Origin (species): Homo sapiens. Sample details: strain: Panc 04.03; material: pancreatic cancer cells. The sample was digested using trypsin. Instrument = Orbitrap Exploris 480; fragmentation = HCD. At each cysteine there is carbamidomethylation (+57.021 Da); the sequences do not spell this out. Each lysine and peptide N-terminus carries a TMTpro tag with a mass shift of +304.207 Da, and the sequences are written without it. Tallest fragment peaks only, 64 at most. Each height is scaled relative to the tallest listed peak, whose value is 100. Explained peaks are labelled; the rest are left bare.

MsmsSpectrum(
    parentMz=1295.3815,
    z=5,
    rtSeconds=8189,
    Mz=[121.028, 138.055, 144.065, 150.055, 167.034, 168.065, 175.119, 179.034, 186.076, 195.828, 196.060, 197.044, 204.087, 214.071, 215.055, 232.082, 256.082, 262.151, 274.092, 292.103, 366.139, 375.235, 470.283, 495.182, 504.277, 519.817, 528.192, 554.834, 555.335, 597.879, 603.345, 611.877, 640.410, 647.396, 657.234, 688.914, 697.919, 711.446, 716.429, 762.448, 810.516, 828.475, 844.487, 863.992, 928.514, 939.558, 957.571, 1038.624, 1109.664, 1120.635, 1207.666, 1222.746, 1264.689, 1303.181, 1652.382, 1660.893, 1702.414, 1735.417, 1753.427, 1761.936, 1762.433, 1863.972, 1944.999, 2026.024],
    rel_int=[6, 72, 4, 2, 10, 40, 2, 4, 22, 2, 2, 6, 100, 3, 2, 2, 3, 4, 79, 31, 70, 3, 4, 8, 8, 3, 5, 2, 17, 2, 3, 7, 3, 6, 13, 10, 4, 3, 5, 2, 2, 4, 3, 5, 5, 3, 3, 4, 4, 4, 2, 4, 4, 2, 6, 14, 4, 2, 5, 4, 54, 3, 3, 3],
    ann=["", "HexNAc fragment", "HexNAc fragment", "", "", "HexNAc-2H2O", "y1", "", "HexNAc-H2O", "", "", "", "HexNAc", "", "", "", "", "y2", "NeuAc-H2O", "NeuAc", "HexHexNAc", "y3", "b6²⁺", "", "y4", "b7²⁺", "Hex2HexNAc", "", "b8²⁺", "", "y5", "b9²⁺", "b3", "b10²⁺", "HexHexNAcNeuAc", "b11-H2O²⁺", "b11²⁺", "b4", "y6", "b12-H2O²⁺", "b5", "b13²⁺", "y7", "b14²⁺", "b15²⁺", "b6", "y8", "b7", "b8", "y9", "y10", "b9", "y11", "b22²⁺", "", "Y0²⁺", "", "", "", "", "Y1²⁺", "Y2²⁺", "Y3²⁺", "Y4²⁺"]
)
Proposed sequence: VVHAVEVALATFNAESN[Glycan:HexNAc5Hex6NeuAc4]GSYLQLVEISR
Estimated confidence: probable
Modifications: an N-glycan of composition HexNAc5Hex6NeuAc4 on N17 | Elemental formula: C262[13C]7H432N46[15N]2O133 | Precursor error: +0.3 ppm | Intensity explained: 90% | Backbone bonds with an ion: 23 of 27 | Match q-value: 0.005 | Protein: Alpha-2-HS-glycoprotein (AHSG, P12763) | Observed mass: 6471.871 Da